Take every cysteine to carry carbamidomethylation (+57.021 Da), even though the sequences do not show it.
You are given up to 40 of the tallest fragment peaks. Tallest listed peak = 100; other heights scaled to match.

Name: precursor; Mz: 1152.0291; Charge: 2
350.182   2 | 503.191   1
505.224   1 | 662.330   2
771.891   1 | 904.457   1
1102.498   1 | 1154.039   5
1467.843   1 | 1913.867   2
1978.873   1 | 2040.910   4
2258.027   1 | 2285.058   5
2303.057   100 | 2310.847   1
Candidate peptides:
* [Delta:H(2)C(2)]-VHSPSGALEECYVTEIDQDK | doubtful
Observed mass: 2302.044 Da
Fragment assignments:
  350.182 b3+
  505.224 y4+
  662.330 b7+
  904.457 b9+
  1913.867 b17+
  2040.910 y18+
  2303.057 parent+

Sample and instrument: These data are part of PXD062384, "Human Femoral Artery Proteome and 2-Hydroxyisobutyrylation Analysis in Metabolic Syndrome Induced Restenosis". The sample comes from Homo sapiens. Proteolytic enzyme: trypsin. Instrument for these spectra: timsTOF Pro. Fragment peaks have been charge-reduced to 1+ wherever their charge could be determined.